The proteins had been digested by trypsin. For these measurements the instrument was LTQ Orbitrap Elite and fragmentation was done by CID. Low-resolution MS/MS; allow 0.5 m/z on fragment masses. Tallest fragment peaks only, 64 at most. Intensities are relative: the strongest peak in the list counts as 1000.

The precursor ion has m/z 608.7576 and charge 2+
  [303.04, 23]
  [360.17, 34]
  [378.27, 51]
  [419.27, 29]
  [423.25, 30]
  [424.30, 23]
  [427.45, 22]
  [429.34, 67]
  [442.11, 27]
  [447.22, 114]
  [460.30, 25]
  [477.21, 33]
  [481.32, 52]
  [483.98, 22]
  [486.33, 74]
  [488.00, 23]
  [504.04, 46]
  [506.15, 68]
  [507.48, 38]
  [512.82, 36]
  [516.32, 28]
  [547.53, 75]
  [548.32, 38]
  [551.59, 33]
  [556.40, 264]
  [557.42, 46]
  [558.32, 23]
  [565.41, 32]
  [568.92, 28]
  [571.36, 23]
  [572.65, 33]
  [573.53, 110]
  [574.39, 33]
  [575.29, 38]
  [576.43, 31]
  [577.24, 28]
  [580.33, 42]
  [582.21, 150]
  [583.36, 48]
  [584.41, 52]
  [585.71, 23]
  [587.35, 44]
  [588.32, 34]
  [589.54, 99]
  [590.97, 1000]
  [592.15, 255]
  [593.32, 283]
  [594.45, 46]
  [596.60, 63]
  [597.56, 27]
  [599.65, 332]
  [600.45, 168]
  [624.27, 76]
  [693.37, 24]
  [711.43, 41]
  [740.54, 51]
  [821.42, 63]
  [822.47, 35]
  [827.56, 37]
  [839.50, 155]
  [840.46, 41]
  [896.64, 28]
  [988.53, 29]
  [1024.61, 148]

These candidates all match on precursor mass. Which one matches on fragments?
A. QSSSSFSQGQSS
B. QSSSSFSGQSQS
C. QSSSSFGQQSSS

A, namely QSSSSFSQGQSS. b and y ions that find a matching peak: 12 for A, 9 for B and 7 for C.

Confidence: almost certain
Ions assigned: [(599.65, "precursor-H2O^2"), (593.32, "y(6)"), (839.50, "b(8)"), (1024.61, "b(10)"), (624.27, "b(6)"), (821.42, "b(8)-H2O"), (378.27, "y(4)"), (740.54, "y(7)"), (594.45, "y(6) isotope"), (840.46, "b(8) isotope"), (711.43, "b(7)"), (575.29, "y(6)-H2O"), (827.56, "y(8)"), (477.21, "b(5)"), (460.30, "b(5)-NH3"), (693.37, "b(7)-H2O")]